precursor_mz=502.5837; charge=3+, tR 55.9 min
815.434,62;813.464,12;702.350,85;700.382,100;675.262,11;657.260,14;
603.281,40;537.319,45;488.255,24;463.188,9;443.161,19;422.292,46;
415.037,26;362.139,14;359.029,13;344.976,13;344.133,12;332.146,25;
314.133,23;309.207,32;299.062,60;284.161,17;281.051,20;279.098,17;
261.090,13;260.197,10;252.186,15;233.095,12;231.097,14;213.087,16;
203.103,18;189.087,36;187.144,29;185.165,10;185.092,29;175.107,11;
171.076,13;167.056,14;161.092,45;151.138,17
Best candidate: TTEMETIYDLGTK[Label:2H(4)] (99%)
Modifications: a SILAC label on K13 | Molecular formula: C64H100[2H]4N14O25S | Precursor error: +1.6 ppm | Bonds covered: 10 of 12 | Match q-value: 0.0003 | From protein: RuvB-like 2 (RUVBL2, Q9Y230) | Measured neutral mass: 1504.729 Da
Fragment assignments:
815.434,62 ?;813.464,12 y7;702.350,85 ?;700.382,100 y6;675.262,11 b6-H2O;657.260,14 ?;
603.281,40 ?;537.319,45 y5;488.255,24 ?;463.188,9 b4;443.161,19 ?;422.292,46 y4;
415.037,26 ?;362.139,14 int. TEM;359.029,13 ?;344.976,13 ?;344.133,12 ?;332.146,25 b3;
314.133,23 b3-H2O;309.207,32 y3;299.062,60 ?;284.161,17 ?;281.051,20 ?;279.098,17 ?;
261.090,13 ?;260.197,10 ?;252.186,15 y2;233.095,12 ?;231.097,14 ?;213.087,16 ?;
203.103,18 b2;189.087,36 ?;187.144,29 ?;185.165,10 ?;185.092,29 b2-H2O;175.107,11 a2;
171.076,13 ?;167.056,14 ?;161.092,45 ?;151.138,17 y1

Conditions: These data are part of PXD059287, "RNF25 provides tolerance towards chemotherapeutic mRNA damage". The material is from Homo sapiens. Recorded for this sample: strain: HAP1; material: cells; dose: 5 µM; time: 4 hours; extract: diGly (ubiquitin remnant) peptide enrichment. Cleavage enzyme: trypsin. Recorded with HCD fragmentation (instrument: Q Exactive Plus).